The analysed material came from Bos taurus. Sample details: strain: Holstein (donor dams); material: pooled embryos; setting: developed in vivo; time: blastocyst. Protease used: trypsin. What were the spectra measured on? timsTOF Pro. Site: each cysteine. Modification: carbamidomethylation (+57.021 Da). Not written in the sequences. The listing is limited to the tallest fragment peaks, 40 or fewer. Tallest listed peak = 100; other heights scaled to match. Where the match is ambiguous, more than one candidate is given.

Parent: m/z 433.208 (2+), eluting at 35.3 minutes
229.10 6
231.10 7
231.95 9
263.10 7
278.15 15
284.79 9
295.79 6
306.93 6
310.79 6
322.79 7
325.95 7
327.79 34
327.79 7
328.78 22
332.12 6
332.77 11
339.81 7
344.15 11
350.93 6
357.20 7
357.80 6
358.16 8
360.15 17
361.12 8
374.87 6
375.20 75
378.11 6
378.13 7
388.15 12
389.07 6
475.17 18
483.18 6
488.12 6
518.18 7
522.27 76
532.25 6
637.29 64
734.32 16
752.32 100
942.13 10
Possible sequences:
  LDDFPMK (confident)
Mods: none
Elemental formula: C39H60N8O12S
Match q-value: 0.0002
Organism: Bos taurus
Measured neutral mass: 864.401 Da
Order taken from the database: M6-K7
Peak labels:
y(6)+	752.32
y(4)+	522.27
y(3)+	375.20
y(5)+	637.29
y(6)-H2O+	734.32
y(2)+	278.15
internal DDF	378.13
internal DF	263.10
y(3)-H2O+	357.20